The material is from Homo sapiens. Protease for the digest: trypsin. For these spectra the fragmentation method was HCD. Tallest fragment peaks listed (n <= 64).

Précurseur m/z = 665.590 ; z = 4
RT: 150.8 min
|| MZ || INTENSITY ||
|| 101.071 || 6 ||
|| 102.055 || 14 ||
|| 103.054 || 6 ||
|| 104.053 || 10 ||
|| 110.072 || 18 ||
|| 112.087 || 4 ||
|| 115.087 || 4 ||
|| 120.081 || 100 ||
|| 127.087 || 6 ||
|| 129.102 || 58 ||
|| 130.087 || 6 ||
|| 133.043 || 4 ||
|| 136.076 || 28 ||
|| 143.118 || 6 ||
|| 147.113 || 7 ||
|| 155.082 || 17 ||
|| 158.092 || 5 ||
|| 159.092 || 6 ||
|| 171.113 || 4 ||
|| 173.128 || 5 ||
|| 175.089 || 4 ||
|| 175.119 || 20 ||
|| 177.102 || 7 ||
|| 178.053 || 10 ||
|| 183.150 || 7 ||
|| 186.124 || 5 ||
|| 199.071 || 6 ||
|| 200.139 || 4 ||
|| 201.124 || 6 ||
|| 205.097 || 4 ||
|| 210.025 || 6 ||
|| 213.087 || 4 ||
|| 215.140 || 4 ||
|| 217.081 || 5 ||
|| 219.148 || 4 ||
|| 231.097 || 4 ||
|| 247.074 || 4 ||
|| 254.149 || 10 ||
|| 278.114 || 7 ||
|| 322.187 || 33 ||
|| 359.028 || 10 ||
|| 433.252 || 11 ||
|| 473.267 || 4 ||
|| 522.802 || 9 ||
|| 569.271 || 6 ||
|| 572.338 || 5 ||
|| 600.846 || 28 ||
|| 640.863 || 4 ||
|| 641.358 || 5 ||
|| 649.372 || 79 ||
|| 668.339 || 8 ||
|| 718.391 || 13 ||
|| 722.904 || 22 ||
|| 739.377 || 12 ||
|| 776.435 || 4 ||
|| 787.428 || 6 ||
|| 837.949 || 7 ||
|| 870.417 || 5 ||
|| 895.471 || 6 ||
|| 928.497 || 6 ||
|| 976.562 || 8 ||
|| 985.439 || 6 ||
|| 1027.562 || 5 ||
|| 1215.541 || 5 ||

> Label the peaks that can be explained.
y1 +R: 175.119
y2 +F: 322.187
y6: 718.391
y8(2+) +AR: 473.267
y9(2+) +V: 522.802
y10(2+) +V: 572.338
y11(2+) +G: 600.846
y12(2+) +P: 649.372
y12(3+): 433.252
y13(2+) +F: 722.904
y14(2+) +E: 787.428
y15(2+) +T: 837.949
y16(2+) +D: 895.471
b4: 569.271
b5 +V: 668.339
b6 +A: 739.377
b7 +M: 870.417
b8 +D: 985.439
b10 +TE: 1215.541
y1-NH3: 158.092
y8-NH3: 928.497
y9-NH3: 1027.562
y12-NH3(2+): 640.863
int PG-CO: 127.087
int VA-CO: 143.118
int PG: 155.082
int VA: 171.113
int DT-H2O: 199.071
int TE-H2O: 213.087
int DT: 217.081
int TE: 231.097
int MD: 247.074
int PGV: 254.149
int YN: 278.114
imm(E): 102.055
imm(M): 104.053
imm(R-NH3): 112.087
imm(F): 120.081
imm(Y): 136.076

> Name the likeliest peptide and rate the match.
* KYNYVAMDTEFPGVVARPIGEFR (0.99)